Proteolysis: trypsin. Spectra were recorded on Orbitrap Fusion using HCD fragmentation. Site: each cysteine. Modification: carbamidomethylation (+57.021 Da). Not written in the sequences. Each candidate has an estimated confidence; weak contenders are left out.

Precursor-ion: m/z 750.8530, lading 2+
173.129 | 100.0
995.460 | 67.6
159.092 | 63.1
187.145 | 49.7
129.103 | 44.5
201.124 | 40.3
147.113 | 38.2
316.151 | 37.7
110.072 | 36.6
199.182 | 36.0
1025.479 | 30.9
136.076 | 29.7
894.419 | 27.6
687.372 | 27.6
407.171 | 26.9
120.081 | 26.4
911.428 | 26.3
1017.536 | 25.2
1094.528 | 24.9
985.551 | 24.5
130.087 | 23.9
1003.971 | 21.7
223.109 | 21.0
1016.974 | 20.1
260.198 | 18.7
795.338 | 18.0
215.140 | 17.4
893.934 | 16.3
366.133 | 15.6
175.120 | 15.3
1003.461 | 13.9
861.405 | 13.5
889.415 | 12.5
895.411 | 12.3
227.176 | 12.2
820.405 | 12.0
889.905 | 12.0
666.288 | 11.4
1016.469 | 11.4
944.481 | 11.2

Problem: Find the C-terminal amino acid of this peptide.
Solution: That is lysine (K).

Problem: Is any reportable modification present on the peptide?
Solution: No, nothing to report.

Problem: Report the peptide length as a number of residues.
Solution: The peptide is 12 residues long.

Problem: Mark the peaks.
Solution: 147.113 y1 +K, 260.198 y2 +L, 666.288 y5 +CDM, 795.338 y6 +E, 894.419 y7 +V, 995.460 y8 +T, 1094.528 y9 +V, 407.171 b3 +YGW, 129.103 y1-H2O, 130.087 y1-NH3, 136.076 immonium Y, 159.092 immonium W

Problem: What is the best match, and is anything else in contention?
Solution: YGWVTVECDMLK
Estimated confidence: 0.99

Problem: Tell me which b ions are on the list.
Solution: b3.

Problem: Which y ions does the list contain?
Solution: y1, y2, y5, y6, y7, y8 and y9.

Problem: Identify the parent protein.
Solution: Zinc finger C3HC-type protein 1 (ZC3HC1, Q86WB0), residues 105 to 116.